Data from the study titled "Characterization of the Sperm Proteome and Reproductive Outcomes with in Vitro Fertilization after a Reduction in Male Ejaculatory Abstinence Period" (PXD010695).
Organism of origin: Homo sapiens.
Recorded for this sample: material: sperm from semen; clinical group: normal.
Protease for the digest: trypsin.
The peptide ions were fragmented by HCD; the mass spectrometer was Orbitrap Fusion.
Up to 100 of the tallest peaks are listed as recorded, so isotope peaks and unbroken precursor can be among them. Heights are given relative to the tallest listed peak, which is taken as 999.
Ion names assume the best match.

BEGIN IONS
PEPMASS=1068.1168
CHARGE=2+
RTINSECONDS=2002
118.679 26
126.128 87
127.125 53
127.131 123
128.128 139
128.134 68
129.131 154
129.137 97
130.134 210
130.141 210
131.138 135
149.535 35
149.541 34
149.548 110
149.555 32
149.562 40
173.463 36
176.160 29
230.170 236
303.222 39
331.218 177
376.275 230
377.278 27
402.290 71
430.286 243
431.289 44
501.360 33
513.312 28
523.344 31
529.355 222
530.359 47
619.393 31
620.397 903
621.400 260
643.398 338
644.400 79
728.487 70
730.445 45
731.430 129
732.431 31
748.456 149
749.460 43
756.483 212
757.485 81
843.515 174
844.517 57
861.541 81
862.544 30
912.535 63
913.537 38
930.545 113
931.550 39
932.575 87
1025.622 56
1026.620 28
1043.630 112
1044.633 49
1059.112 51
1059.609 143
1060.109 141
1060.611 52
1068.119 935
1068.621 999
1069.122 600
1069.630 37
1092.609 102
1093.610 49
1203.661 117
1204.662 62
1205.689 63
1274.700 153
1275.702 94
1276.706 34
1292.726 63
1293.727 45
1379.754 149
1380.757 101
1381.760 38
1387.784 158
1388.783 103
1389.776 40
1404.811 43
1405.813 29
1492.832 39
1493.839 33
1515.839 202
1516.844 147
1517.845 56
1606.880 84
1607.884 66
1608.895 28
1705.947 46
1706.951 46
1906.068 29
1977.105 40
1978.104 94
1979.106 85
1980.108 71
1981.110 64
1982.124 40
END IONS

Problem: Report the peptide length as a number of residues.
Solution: 15 residues.

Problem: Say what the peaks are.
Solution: 376.275 (y1+), 523.344 (y2+), 620.397 (y3+), 748.456 (y4+), 861.541 (y5+), 932.575 (y6+), 1092.609 (y7+), 1205.689 (y8+), 1292.726 (y9+), 1379.754 (y10+), 1492.832 (y11+), 1606.880 (y12+), 1705.947 (y13+), 331.218 (b1+), 430.286 (b2+), 529.355 (b3+), 643.398 (b4+), 756.483 (b5+), 843.515 (b6+), 930.545 (b7+), 1043.630 (b8+), 1203.661 (b9+), 1274.700 (b10+), 1387.784 (b11+), 1515.839 (b12+), 730.445 (y4-H2O+), 731.430 (y4-NH3+), 912.535 (b7-H2O+), 1025.622 (b8-H2O+), 303.222 (a1+), 402.290 (a2+), 501.360 (a3+), 728.487 (a5+), 1059.112 (p-H2O++), 1059.609 (p-NH3++), 1068.119 (p++), 230.170 (tag ion), 126.128 (reporter ion), 127.125 (reporter ion), 127.131 (reporter ion), 128.128 (reporter ion), 128.134 (reporter ion), 129.131 (reporter ion), 129.137 (reporter ion), 130.134 (reporter ion), 130.141 (reporter ion), 131.138 (reporter ion), 377.278 (y1+ 13C), 431.289 (b2+ 13C), 530.359 (b3+ 13C), 621.400 (y3+ 13C), 644.400 (b4+ 13C), 732.431 (y4-NH3+ 13C), 749.460 (y4+ 13C), 757.485 (b5+ 13C), 844.517 (b6+ 13C), 862.544 (y5+ 13C), 913.537 (b7-H2O+ 13C), 931.550 (b7+ 13C), 1026.620 (b8-H2O+ 13C), 1044.633 (b8+ 13C), 1060.109 (p-NH3++ 13C), 1060.611 (p-NH3++ 13C2), 1068.621 (p++ 13C), 1069.122 (p++ 13C2), 1069.630 (p++ 13C3), 1093.610 (y7+ 13C), 1204.662 (b9+ 13C), 1275.702 (b10+ 13C), 1276.706 (b10+ 13C2), 1293.727 (y9+ 13C), 1380.757 (y10+ 13C), 1381.760 (y10+ 13C2), 1388.783 (b11+ 13C), 1389.776 (b11+ 13C2), 1493.839 (y11+ 13C), 1516.844 (b12+ 13C), 1517.845 (b12+ 13C2), 1607.884 (y12+ 13C), 1608.895 (y12+ 13C2), 1706.951 (y13+ 13C)

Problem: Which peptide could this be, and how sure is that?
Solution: [+229.1629]-TVVNISSLC[+57.0215]ALQPFK[+229.1629] (near certain, 99%)